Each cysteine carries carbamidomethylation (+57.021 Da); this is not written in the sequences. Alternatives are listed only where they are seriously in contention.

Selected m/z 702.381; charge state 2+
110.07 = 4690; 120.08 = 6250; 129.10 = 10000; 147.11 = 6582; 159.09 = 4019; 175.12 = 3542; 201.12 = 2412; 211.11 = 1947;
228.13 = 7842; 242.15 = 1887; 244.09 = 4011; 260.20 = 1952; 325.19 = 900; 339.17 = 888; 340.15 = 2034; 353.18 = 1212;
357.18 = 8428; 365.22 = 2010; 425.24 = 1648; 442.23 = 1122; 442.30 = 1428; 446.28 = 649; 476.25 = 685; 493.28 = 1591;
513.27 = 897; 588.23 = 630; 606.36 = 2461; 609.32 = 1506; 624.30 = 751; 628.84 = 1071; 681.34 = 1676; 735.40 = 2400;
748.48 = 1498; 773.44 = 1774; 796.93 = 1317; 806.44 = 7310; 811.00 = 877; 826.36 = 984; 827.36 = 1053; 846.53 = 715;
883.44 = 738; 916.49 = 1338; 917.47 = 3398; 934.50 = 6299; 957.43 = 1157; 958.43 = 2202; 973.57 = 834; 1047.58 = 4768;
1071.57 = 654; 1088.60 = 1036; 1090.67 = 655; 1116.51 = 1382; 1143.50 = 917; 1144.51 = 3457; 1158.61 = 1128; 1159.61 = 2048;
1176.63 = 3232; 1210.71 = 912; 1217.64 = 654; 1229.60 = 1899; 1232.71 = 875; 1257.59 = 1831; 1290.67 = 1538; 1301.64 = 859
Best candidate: INELQAELQAFK, probability 99%
PTMs: none | Calculated monoisotopic mass: 1402.7456 Da | Share of listed intensity explained: 60% | Protein match: Protein diaphanous homolog 3 (DIAPH3, Q9NSV4) | Protein positions: 537-548 | Measured neutral mass: 1402.747 Da | Order taken from the database: A10-F11
Peak identities: 129.10 [y1-H2O], 357.18 [b3], 228.13 [b2], 806.44 [y7], 147.11 [y1], 934.50 [y8], 120.08 [imm. F], 1047.58 [y9], 244.09 [int. NE], 917.47 [y8-NH3], 1176.63 [y10], 606.36 [y5], 735.40 [y6], 340.15 [b3-NH3], 365.22 [y3], 211.11 [b2-NH3], 242.15 [int. LQ], 493.28 [y4], 1290.67 [y11], 916.49 [y8-H2O], 1158.61 [y10-H2O], 442.23 [int. ELQA], 339.17 [b3-H2O], 476.25 [y4-NH3]

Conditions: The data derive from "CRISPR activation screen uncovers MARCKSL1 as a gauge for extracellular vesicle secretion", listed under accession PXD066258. Sample: Homo sapiens. TurboID streptavidin pull-down gel bands; reduction, alkylation, in-gel trypsin digestion. Proteins were subjected to digestion with trypsin. Which fragmentation method? HCD.